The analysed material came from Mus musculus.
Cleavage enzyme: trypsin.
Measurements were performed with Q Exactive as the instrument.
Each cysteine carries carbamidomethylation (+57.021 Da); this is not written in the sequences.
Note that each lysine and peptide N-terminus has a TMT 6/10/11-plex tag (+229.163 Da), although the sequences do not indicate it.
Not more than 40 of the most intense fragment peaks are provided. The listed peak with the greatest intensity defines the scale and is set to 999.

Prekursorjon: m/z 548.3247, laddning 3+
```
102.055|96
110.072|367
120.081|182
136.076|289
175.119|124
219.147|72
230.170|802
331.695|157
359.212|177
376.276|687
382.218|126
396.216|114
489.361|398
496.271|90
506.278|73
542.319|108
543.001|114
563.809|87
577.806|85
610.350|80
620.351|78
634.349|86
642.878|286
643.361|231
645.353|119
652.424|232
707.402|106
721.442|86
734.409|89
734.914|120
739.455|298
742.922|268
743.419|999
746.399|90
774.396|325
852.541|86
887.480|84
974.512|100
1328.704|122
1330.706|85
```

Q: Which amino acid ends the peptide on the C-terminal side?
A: Lysine, written K.

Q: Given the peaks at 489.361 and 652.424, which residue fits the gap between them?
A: The interval measures 163.063 and matches tyrosine (Y), residue mass 163.063.

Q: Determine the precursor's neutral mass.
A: 1641.952 Da, where the mass equals 3 times (m/z − 1.00728).

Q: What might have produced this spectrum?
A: EFREISYLK [99%]

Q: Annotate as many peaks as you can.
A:
376.276: y1
489.361: y2
652.424: y3
739.455: y4
852.541: y5
642.878: y8(2+)
359.212: b1
506.278: b2
331.695: b3(2+)
396.216: b4(2+)
496.271: b6(2+)
577.806: b7(2+)
634.349: b8(2+)
721.442: y4-18
645.353: b3-17
774.396: b4-17
887.480: b5-17
974.512: b6-17
542.319: precursor-18(3+)
102.055: immonium E
120.081: immonium F
136.076: immonium Y
230.170: tag ion

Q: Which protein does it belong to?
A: Poly [ADP-ribose] polymerase 1 (Parp1, P11103), residues 338 to 346.

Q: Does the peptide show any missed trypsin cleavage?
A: 1 missed: after R3.